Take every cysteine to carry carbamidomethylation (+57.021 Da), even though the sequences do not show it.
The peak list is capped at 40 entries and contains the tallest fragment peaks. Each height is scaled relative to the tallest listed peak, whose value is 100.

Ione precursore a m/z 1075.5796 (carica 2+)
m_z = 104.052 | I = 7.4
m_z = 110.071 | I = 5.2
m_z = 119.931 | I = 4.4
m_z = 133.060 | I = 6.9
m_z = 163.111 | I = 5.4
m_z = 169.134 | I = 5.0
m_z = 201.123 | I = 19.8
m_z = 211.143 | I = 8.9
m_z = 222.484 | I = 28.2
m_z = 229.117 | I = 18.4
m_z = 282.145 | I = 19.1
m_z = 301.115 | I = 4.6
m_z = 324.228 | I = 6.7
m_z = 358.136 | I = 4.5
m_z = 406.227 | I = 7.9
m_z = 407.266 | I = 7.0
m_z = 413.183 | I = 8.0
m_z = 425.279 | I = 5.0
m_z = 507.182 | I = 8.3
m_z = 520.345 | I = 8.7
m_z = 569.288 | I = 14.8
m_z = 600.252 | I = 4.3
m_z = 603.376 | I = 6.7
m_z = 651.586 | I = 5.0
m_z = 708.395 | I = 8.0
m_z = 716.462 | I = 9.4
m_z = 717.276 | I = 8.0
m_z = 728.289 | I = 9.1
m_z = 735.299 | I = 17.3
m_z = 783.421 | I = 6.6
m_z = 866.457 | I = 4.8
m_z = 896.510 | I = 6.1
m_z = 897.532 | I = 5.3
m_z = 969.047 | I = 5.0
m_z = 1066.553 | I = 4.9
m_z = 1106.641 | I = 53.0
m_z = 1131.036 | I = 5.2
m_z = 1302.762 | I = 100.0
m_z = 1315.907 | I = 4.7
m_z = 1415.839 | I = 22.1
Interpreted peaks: 406.227: y4, 569.288: y5 +Y, 783.421: y7 +TI, 896.510: y8 +L, 1106.641: y10 +PL, 1302.762: y12 +PV, 1415.839: y13 +L, 229.117: b2 +N(deam)I, 735.299: b8, 717.276: b8-18, 201.123: a2, 1066.553: precursor-18^2, 211.143: internal LP, 324.228: internal PLL, 407.266: internal LPVP, 520.345: internal PVPLL, 104.052: Imm-M
Putative peptide: N(deam)ISSGSGMLPVPLLTIYSATK 0.90
Mods: deamidation on N1; Molecular formula: C96H160N22O31S; Calculated mass: 2149.1341 Da; Precursor error: +4.9 ppm; Bond coverage: 8 of 20; Source protein: Very-long-chain 3-oxoacyl-CoA reductase (HSD17B12, Q53GQ0); Protein's organism: Homo sapiens; Precursor neutral mass: 2149.145 Da

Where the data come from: Material from Homo sapiens was analysed. Sample details: material: liver tissue; method: LC-MS/MS, Q Exactive HF. These are HCD spectra.